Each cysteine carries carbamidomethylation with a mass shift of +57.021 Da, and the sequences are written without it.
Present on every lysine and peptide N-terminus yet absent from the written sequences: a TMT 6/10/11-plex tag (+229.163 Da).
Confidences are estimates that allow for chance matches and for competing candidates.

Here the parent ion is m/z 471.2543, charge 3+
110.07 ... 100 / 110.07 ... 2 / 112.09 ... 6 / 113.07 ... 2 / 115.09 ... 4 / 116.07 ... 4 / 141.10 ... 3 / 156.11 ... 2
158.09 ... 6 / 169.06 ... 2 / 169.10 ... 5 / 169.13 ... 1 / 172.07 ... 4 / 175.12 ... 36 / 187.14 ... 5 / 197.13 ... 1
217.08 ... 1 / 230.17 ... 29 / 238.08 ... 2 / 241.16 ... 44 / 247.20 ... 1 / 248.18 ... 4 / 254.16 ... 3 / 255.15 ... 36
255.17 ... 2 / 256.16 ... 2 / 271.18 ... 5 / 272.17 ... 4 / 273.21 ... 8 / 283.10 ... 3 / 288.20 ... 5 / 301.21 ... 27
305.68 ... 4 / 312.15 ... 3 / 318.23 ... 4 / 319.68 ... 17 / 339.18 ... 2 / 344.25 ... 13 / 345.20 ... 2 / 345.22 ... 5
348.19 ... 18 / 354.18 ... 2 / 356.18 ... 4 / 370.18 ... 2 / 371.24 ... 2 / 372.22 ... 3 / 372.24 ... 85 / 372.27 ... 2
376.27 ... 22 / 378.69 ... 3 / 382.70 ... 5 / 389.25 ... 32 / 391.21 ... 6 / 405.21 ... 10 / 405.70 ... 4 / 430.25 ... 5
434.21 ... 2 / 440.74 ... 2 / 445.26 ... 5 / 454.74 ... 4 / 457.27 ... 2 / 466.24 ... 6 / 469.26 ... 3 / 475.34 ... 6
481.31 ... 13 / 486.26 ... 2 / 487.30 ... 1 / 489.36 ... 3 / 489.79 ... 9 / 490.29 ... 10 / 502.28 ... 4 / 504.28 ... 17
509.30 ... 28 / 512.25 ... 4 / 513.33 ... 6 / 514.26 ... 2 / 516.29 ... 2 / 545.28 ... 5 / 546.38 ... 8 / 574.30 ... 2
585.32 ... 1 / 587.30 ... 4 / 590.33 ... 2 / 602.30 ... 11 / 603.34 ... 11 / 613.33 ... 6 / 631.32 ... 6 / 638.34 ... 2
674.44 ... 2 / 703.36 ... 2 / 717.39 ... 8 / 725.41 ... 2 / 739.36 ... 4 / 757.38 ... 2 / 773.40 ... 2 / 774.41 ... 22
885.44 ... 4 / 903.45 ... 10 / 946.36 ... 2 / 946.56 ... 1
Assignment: AAHEGNVDTIR (0.99)
Modifications: only the fixed ones; Molecular formula: C56[13C]4H99N18[15N]O20; Calculated monoisotopic mass: 1410.7418 Da; Mass error: -0.5 ppm; Backbone bonds with an ion: 10 of 10; From protein: Heterokaryon incompatibility domain-containing protein (CHLRE_16g662951v5, A0A2K3CTM6); Observed mass: 1410.741 Da; Order not shown by the fragments: none
Peak identities: 110.07 imm H; 372.24 b2; 255.15 b3^2; 175.12 y1; 389.25 y3; 230.17 intact tag; 509.30 b3; 301.21 b1; 774.41 y7; 348.19 b5^2; 504.28 y4; 319.68 b4^2; 344.25 a2; 481.31 a3; 603.34 y5; 903.45 y8; 405.21 b6^2; 717.39 y6; 273.21 a1; 112.09 imm R-17; 158.09 y1-17; 288.20 y2; 271.18 y2-17; 454.74 b7^2; 512.25 b8^2; 885.44 y8-18; 172.07 internal GN; 372.22 y3-17; 371.24 y3-18; 757.38 y7-17; 486.26 y4-18; 638.34 b4; 339.18 b5-18^2; 217.08 internal DT

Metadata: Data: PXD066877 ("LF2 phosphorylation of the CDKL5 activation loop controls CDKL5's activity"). Sampled organism(s): Chlamydomonas reinhardtii. Experimental condition: method: TMT 6-plex, Q Exactive Plus. Enzymatic digestion was performed using trypsin. Fragment ions were generated by HCD.